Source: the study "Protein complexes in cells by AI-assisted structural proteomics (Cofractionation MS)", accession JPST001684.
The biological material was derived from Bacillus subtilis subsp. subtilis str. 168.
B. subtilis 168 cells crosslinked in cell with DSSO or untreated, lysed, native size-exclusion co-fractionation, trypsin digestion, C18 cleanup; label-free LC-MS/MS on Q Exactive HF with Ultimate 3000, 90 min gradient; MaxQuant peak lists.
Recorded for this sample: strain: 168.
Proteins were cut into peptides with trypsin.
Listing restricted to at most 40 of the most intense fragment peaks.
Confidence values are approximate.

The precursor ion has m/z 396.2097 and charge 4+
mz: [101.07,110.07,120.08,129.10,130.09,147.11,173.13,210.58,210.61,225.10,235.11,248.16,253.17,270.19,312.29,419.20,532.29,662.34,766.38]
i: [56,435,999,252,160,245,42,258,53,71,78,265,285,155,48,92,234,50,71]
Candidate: LRFDFSHFGQVTK
How sure: high
Formula: C74H108N20O19
Explained intensity: 86%
Backbone bonds with an ion: 4 of 12
Source protein: Alanine--tRNA ligase (alaS, O34526)
Organism: Bacillus subtilis
What each peak is:
F immonium 120.08
H immonium 110.07
b2-NH3 253.17
y2 248.16
y1-H2O 129.10
y1 147.11
b4 532.29
y1-NH3 130.09
b2 270.19
internal-RFD 419.20
internal-FS 235.11
internal-SH 225.10
Q immonium 101.07